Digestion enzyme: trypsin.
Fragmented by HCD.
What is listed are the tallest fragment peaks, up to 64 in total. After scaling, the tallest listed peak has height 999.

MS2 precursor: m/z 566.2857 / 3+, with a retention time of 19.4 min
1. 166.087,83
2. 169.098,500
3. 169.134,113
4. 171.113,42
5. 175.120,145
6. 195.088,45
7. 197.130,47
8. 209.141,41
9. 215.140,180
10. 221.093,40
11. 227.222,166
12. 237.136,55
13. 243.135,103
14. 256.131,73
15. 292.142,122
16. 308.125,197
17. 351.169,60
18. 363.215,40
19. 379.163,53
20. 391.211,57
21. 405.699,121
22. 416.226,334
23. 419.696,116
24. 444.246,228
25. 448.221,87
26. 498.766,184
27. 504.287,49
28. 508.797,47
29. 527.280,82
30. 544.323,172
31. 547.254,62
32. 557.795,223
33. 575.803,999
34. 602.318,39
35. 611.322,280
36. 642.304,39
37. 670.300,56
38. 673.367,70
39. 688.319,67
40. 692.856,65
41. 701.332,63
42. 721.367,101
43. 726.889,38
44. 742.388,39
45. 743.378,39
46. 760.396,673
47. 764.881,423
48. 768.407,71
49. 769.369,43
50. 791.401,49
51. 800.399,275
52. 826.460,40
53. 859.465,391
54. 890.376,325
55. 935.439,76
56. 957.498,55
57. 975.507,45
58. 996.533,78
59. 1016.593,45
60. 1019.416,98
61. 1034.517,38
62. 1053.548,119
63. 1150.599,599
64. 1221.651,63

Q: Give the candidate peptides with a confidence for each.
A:
- PASGYAPGHVSEKPGSR (confidence 0.99)

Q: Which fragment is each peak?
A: y1 (175.12), y4 (416.23), y5 (544.32), y6 (673.37), y7 (760.40), y8 (859.47), y9 (996.53), y9^2 (498.77), y10 (1053.55), y10^2 (527.28), y11 (1150.60), y11^2 (575.80), y12 (1221.65), y12^2 (611.32), y13^2 (692.86), y14^2 (721.37), y15^2 (764.88), y16^2 (800.40), b2 (169.10), b3 (256.13), b6 (547.25), b8 (701.33), b9^2 (419.70), y7-H2O (742.39), y7-NH3 (743.38), y12-H2O^2 (602.32), y16-H2O^2 (791.40), int GH (195.09), int HV-CO (209.14), int GY (221.09), int HV (237.14), int PGH (292.14), int SGY (308.13), int ASGY (379.16), int PGHV (391.21), int VSEK (444.25)

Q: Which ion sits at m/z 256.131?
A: The identity of the m/z 256.131 peak is b3: the first 3 residues (PAS), charge 1+.

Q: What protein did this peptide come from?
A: Protein PRRC2C (prrc2c, A0ACD6B7S9), residues 1344 to 1360.

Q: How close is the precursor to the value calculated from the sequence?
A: Taking 566.2849 as the calculated m/z, the error equals +1.4 ppm.

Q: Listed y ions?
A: y1, y4, y5, y6, y7, y8, y9, y10, y11, y12, y13, y14, y15 and y16.